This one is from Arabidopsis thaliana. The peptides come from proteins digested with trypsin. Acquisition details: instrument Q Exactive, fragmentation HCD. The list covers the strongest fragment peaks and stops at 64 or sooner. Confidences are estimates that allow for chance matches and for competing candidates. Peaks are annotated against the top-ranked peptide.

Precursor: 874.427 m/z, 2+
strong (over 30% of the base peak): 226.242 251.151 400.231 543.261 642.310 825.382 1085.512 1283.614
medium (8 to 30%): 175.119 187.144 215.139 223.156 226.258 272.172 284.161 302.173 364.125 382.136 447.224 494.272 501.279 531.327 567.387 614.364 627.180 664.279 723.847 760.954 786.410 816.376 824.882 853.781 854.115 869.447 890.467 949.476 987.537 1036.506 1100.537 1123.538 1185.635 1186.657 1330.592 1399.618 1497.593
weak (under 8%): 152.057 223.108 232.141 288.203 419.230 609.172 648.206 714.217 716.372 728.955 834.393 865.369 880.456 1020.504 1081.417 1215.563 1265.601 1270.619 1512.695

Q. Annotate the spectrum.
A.
y1 +R: 175.119
y2 +P: 272.172
y5 +PQS(ph): 664.279
y9: 1085.512
y9++: 543.261
y11 +PT: 1283.614
y11++: 642.310
y12++ +Y: 723.847
b2 +TL: 215.139
b3 +S: 302.173
y9-H3PO4: 987.537
y9-H3PO4++: 494.272
y11-H3PO4: 1185.635
y11-H2O: 1265.601
b3-H2O: 284.161
b4-H2O: 447.224
a2: 187.144

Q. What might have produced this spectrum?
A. TLSYPTPPLNPQS(ph)PR
Assignment confidence: 99%

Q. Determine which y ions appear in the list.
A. y1, y2, y5, y9, y11 and y12.

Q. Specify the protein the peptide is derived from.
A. Varicose-related protein (VCR, Q9LTT9), residues 79 to 93; the same sequence is also encoded elsewhere (other genes: 3).